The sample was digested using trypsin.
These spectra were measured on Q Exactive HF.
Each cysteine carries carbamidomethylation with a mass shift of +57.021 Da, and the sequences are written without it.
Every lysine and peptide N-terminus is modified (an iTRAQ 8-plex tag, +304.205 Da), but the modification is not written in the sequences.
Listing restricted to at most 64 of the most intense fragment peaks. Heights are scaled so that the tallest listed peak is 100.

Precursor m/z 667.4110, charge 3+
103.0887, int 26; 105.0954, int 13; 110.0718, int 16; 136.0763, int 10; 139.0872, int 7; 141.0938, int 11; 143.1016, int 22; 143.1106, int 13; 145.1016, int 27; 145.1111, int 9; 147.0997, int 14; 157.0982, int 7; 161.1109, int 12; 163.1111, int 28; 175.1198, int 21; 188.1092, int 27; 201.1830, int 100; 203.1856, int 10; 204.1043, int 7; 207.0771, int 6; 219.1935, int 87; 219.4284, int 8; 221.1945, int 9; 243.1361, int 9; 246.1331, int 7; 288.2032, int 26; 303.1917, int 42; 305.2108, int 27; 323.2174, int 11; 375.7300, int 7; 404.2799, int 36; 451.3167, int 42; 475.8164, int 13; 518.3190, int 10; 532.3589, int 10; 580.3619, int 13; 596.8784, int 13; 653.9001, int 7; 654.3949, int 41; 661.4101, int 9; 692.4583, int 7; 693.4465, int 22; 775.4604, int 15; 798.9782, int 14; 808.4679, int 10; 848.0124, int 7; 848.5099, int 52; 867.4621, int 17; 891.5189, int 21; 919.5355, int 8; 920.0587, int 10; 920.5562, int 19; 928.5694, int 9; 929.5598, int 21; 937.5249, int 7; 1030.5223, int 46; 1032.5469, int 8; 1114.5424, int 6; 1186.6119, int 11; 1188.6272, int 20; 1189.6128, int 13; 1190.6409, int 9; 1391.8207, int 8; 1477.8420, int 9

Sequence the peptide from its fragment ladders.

The precursor at m/z 667.4110 with charge 3+ has a neutral mass of 1999.211 Da.

From the C-terminus, the y series, with water plus one proton (19.018) as its origin:
y1 451.3167: +432.2989 = K(+304.21)
y2 580.3619: +129.0452 = E
y3 693.4465: +113.0846 = L/I
y4 808.4679: +115.0214 = D
y5 937.5249: +129.0570 = E
From the final y ion to the full peptide (MH+): 1062.69 = an unassigned stretch

Stepping through the b ions from the N-terminus, beginning from a proton (1.007):
b1 404.2799: +403.2726 = V with the terminal +304.21
b2 518.3190: +114.0391 = N

b 518.3190 plus y 937.5249 differs from the neutral mass plus two protons by 545.38 = a gap that fits K(+304.21) + L/I (order open)

Reading, N- to C-terminus: VN[545.38 Da]EDLEK (unresolved stretches are given as masses). Mass does not tell L from I, so L stands for either.

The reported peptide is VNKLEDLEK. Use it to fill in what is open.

545.38 Da is K(+304.21)L, whose residues add up to 545.384.
Peptide mass: 1999.208 Da (calculated).

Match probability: 99%
Fragment annotation:
ion	m/z
intact tag	305.2108
b1	404.2799
y1	451.3167
b3^2	475.8164
b2	518.3190
b4^2	532.3589
y2	580.3619
b5^2	596.8784
b6^2	654.3949
precursor-H2O^3	661.4101
y3	693.4465
b8^2	775.4604
y8^2	798.9782
y4	808.4679
y5	937.5249